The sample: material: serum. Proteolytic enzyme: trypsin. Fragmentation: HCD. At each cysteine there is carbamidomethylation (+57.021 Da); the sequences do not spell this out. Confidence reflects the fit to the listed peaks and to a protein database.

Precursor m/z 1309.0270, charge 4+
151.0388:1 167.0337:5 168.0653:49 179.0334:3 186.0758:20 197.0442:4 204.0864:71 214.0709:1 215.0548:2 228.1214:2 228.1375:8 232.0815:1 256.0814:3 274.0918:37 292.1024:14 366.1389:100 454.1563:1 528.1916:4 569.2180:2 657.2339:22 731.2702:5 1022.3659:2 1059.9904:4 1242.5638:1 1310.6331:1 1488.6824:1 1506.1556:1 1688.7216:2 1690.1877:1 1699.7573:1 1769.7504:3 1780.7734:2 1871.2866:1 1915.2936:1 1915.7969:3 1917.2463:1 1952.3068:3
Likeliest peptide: unidentified